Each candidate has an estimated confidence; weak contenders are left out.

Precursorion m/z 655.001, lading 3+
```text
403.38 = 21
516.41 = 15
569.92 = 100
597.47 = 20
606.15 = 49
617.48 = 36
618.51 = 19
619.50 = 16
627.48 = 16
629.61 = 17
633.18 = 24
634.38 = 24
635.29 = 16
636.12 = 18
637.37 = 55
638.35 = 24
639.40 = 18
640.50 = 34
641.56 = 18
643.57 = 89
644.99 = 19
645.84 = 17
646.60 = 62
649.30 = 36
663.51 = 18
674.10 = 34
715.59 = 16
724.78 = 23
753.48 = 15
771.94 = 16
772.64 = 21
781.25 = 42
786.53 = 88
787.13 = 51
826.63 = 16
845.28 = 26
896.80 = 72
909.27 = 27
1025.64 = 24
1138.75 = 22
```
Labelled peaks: y3 (403.38) | y4 (516.41) | y5 (663.51) | y6 (826.63) | y10++ (606.15) | b7 (753.48) | b13++ (724.78) | b14++ (781.25) | b15++ (845.28) | b16++ (909.27) | b6-H2O (634.38) | b13-H2O++ (715.59) | b14-H2O++ (771.94) | parent-H2O+++ (649.30)
First choice: NHLLSSTPATDYFLQQK
Match confidence: 90%
Next best: none
Monoisotopic mass: 1961.9847 Da
Intensity explained: 27%
Bonds covered: 7 of 16
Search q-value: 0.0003
Organism: Mus musculus
Precursor neutral mass: 1961.981 Da
Order not shown by the fragments: N1-T7, P8-D11

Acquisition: The sample was obtained from Mus musculus. Recorded for this sample: strain: C57BL/6; material: brain cortex. enzyme=trypsin. Precursors were fragmented using CID; instrument: Orbitrap Fusion Lumos. Fragment tolerance: 0.5 m/z.